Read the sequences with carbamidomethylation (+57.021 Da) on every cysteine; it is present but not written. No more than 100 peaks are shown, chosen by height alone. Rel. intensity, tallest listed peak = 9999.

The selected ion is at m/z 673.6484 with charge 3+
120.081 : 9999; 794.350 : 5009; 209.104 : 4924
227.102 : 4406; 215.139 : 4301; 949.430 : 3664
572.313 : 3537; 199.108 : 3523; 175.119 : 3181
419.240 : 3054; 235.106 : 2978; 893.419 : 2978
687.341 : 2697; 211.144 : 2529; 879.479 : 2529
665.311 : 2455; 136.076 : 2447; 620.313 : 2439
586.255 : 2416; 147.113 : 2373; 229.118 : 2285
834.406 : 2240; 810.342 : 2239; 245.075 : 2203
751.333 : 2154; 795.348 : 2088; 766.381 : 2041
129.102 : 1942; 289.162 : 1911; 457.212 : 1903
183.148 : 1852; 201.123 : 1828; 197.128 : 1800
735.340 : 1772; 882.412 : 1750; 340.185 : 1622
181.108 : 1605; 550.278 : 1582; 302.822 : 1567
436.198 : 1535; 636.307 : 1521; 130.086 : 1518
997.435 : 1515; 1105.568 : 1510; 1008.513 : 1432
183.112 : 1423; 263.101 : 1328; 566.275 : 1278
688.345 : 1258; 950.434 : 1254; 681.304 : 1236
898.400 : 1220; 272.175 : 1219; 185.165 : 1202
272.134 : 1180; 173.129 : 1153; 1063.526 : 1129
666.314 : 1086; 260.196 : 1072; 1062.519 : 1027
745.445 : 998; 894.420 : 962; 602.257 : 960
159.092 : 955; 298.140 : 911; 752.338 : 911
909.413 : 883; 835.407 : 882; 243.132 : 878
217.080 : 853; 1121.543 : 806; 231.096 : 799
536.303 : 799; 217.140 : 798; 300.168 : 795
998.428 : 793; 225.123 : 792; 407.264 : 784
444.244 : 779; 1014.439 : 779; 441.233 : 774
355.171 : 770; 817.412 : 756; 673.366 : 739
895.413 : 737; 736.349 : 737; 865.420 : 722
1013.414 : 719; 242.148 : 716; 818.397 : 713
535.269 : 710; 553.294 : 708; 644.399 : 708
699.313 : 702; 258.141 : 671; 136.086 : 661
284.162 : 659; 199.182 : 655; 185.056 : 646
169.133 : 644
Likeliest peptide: HAPIMDEVLDFDTVM[Oxidation]NR 0.95
Theoretical neutral mass: 2017.9237 Da
Error: -0.2 ppm
Share of listed intensity explained: 42%
Bonds covered: 13 of 16
Protein match: Formate acetyltransferase (pflB, B4EV98)
Protein's organism: Proteus mirabilis
Measured neutral mass: 2017.923 Da
Peak identities: 120.081: immonium F, 175.119: y1, 181.108: a2, 209.104: b2, 272.134: y2-NH3, 289.162: y2, 419.240: b4, 436.198: y3, 457.212: int PIMD, 535.269: y4, 550.278: b5, 572.313: y5-CH4SO, 586.255: int PIMDE, 636.307: y5, 665.311: b6, 666.314: b6 iso1, 687.341: y6-CH4SO, 688.345: y6-CH4SO iso1, 735.340: y12++, 751.333: y6, 752.338: y6 iso1, 794.350: b7, 795.348: b7 iso1, 834.406: y7-CH4SO, 835.407: y7-CH4SO iso1, 865.420: a8, 893.419: b8, 894.420: b8 iso1, 898.400: y7, 1062.519: y9-CH4SO, 1063.526: y9-CH4SO iso1, 1121.543: b10

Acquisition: Species in the dataset: Candida albicans and Proteus mirabilis HI4320. Experimental condition: strain: HI4320; medium: KBM cell culture medium; treatment: none (unconditioned medium); time: 5 h. Peptides were generated by digestion with trypsin. Spectra from Q Exactive HF.